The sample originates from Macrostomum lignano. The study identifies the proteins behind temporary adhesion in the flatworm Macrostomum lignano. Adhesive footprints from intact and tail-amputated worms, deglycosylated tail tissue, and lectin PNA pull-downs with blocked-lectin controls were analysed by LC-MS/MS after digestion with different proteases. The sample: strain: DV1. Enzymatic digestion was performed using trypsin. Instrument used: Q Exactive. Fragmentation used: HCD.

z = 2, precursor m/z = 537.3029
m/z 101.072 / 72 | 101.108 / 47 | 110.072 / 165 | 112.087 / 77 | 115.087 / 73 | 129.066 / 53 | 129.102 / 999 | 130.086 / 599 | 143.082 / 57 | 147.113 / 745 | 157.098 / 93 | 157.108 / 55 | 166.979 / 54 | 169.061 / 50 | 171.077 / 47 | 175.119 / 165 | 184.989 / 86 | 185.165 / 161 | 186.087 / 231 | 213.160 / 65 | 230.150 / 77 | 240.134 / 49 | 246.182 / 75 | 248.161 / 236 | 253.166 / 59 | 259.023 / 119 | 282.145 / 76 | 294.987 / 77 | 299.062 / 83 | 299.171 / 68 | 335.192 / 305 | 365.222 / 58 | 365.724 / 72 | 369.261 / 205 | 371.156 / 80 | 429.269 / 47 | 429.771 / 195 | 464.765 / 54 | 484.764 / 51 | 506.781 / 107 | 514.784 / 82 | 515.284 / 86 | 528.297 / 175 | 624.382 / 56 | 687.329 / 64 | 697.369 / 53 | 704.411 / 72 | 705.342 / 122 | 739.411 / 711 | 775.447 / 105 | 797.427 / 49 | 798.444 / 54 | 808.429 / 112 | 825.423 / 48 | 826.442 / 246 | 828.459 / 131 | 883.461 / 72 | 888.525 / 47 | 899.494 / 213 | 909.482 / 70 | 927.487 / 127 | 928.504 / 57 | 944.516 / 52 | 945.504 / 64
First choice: VLRPSADSTK
Assignment confidence: 99%
Runners-up: n/a
Monoisotopic mass: 1072.5877 Da
Precursor mass error: +3.3 ppm
Share of listed intensity explained: 63%
Cleavages seen: 6 of 9
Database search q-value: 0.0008
Neutral mass: 1072.591 Da
Order not shown by the fragments: V1-L2, P4-A6
Fragment annotation: 101.108 -> imm(K), 112.087 -> imm(R-NH3), 129.102 -> y1-H2O, 130.086 -> y1-NH3, 147.113 -> y1, 185.165 -> a2, 213.160 -> b2, 230.150 -> y2-H2O, 248.161 -> y2, 335.192 -> y3, 369.261 -> b3, 371.156 -> int PSAD, 528.297 -> precursor-H2O++, 624.382 -> b6, 687.329 -> y7-H2O, 705.342 -> y7, 739.411 -> b7, 798.444 -> a8, 808.429 -> b8-H2O, 826.442 -> b8, 899.494 -> a9, 909.482 -> b9-H2O, 927.487 -> b9